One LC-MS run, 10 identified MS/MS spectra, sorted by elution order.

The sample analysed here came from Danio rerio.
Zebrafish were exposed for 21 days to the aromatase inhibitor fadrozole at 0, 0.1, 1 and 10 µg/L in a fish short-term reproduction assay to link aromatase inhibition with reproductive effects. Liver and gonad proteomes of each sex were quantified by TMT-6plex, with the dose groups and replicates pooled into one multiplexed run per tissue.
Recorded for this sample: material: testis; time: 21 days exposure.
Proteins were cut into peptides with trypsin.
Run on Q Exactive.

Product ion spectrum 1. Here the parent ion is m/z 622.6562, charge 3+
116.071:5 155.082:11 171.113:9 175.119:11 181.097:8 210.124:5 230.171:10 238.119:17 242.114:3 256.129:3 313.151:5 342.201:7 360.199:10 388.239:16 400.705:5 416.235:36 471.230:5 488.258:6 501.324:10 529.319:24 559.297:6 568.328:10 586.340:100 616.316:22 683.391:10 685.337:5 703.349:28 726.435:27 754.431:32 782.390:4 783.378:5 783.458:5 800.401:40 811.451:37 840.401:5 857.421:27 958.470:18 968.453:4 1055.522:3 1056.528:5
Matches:
1) (tmt)-GELGPAGPTGPSGAQGQR: high
Molecular formula: C75[13C]4H129N24[15N]O27
Precursor mass error: -6.8 ppm
Source protein: Collagen alpha-2(I) chain isoform X1 (col1a2, Q6IQX2)
Fragment matches:
ion	m/z
internal GP	155.082
internal LG	171.113
y1	175.119
whole tag	230.171
internal GPT-H2O	238.119
internal GPS	242.114
internal GPT	256.129
internal GPTG	313.151
y3	360.199
a2	388.239
y8^2	400.705
b2	416.235
y4-NH3	471.230
y4	488.258
a3	501.324
b3	529.319
y5	559.297
b4-H2O	568.328
b4	586.340
y6	616.316
b5	683.391
y7-H2O	685.337
y7	703.349
a6	726.435
b6	754.431
y8-H2O	782.390
y8-NH3	783.378
a7	783.458
y8	800.401
b7	811.451
y9-NH3	840.401
y9	857.421
y10	958.470
y11	1055.522

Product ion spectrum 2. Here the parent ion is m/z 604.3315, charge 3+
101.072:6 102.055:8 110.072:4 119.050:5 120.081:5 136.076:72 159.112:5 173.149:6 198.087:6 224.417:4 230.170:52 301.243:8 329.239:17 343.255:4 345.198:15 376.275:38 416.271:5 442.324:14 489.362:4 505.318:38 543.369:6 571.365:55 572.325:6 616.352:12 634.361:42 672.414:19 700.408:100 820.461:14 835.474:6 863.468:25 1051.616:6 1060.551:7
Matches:
1) (tmt)-VLEEYQSVEEK(tmt): high
Molecular formula: C75[13C]8H133N15[15N]2O27
Precursor mass error: -2.2 ppm
Source protein: Tropomyosin alpha-1 chain isoform X18 (tpm1, A0AB32TJD6)
Fragment matches:
ion	m/z
Imm-Q	101.072
Imm-E	102.055
Imm-Y	136.076
whole tag	230.170
a1	301.243
b1	329.239
y1	376.275
b2	442.324
y2	505.318
a3	543.369
b3	571.365
y3-H2O	616.352
y3	634.361
a4	672.414
b4	700.408
y5	820.461
a5	835.474
b5	863.468
b7-H2O	1060.551

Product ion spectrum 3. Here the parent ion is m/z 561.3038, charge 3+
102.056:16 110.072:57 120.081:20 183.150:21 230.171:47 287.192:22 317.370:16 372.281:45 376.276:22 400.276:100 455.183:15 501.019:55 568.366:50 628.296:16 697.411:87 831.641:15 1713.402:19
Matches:
1) (tmt)-GIPAEPLFVGHC(cam)R: fairly high
Molecular formula: C73[13C]4H121N20[15N]O19S
Precursor mass error: -4.6 ppm
Source protein: Beta-hexosaminidase (hexb, A0A8M2BJ34)
Fragment matches:
ion	m/z
Imm-E	102.056
Imm-H	110.072
Imm-F	120.081
whole tag	230.171
b1	287.192
a2	372.281
b2	400.276
y3-NH3	455.183
b4	568.366
y5	628.296
b5	697.411

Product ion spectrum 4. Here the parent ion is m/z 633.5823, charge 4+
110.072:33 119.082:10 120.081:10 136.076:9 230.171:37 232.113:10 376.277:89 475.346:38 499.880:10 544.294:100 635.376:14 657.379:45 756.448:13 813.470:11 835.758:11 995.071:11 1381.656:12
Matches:
1) (tmt)-AGADIVGVNC(cam)HFDPLTC(cam)VK(tmt): fairly high
Molecular formula: C105[13C]8H181N27[15N]2O32S2
Precursor mass error: -3.0 ppm
Source protein: Betaine--homocysteine S-methyltransferase 1 (bhmt, Q32LQ4)
Fragment matches:
ion	m/z
Imm-H	110.072
Imm-F	120.081
whole tag	230.171
y1	376.277
y2	475.346
b4	544.294
y3	635.376
b5	657.379
b6	756.448
b7	813.470

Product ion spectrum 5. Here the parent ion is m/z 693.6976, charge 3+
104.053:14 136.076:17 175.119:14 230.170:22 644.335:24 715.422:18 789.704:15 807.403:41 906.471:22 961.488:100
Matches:
1) (tmt)-VTEGVMDVIVYPSAVDR: fairly high
Molecular formula: C89[13C]4H152N21[15N]O29S
Precursor mass error: -10.1 ppm
Source protein: Probable RNA-binding protein 46 (rbm46, Q08BH5)
Fragment matches:
ion	m/z
Imm-M	104.053
Imm-Y	136.076
y1	175.119
whole tag	230.170
y6	644.335
b5	715.422
y7	807.403
y8	906.471
b7	961.488

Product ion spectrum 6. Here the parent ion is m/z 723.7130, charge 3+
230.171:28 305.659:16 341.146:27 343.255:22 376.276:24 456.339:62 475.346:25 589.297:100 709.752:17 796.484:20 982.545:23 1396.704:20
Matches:
1) (tmt)-IIPGADADVVVWDPESTR: fairly high
Molecular formula: C94[13C]4H154N23[15N]O31
Precursor mass error: -6.7 ppm
Source protein: Collapsin response mediator protein 5.1 (dpysl5a, Q52PJ7)
Fragment matches:
ion	m/z
whole tag	230.171
internal PGAD	341.146
b1	343.255
b2	456.339
y5	589.297
b6	796.484
b8	982.545

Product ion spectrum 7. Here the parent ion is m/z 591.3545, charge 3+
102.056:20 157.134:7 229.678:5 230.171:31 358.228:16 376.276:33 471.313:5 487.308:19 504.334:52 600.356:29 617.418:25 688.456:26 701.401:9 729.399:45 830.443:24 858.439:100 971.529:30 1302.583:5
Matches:
1) (tmt)-QLEEELLALQK(tmt): high
Molecular formula: C74[13C]8H140N16[15N]2O24
Precursor mass error: -4.5 ppm
Source protein: Tropomyosin 2 (beta) (tpm2, A0A0R4IM99)
Fragment matches:
ion	m/z
Imm-E	102.056
whole tag	230.171
b1	358.228
y1	376.276
b2	471.313
y2-NH3	487.308
y2	504.334
b3	600.356
y3	617.418
y4	688.456
a4	701.401
b4	729.399
a5	830.443
b5	858.439
b6	971.529

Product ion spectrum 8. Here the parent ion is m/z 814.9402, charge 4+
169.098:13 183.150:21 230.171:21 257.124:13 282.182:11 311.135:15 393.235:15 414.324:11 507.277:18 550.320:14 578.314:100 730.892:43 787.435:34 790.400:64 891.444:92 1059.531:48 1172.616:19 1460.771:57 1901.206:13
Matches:
1) (tmt)-YNAPDTPALLQQAALPLLTNDDC(cam)K(tmt)R: fairly high
Molecular formula: C137[13C]8H236N36[15N]2O44S
Precursor mass error: -0.3 ppm
Source protein: chymotrypsin (ctrb.1, Q7SX97)
Fragment matches:
ion	m/z
internal AP	169.098
whole tag	230.171
internal QQ	257.124
internal PAL	282.182
b1	393.235
b2	507.277
a3	550.320
b3	578.314
y10^2	730.892
y11^2	787.435
b5	790.400
b6	891.444
b8	1059.531
b9	1172.616
y10	1460.771

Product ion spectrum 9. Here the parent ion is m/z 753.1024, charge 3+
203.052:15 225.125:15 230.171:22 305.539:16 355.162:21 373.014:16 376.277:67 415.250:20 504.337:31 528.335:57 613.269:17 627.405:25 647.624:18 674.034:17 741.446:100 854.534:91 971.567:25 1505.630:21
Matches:
1) (tmt)-ANIVNLMLTSPEQIQK(tmt): high
Molecular formula: C94[13C]8H175N23[15N]2O29S
Precursor mass error: -2.8 ppm
Source protein: Exportin-2 (cse1l, Q7SZC2)
Fragment matches:
ion	m/z
whole tag	230.171
internal PEQ	355.162
y1	376.277
b2	415.250
y2	504.337
b3	528.335
b4	627.405
b5	741.446
b6	854.534
y6	971.567

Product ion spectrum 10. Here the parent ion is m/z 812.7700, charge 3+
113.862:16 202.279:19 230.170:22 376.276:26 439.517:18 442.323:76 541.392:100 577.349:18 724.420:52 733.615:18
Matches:
1) (tmt)-LVVPFNEENAEQIFNSK(tmt): fairly high
Molecular formula: C105[13C]8H176N24[15N]2O33
Precursor mass error: -9.0 ppm
Source protein: Protein disulfide-isomerase A2 isoform X1 (pdia2, A0AC58HIL2)
Fragment matches:
ion	m/z
whole tag	230.170
y1	376.276
b2	442.323
b3	541.392
y3	577.349
y4	724.420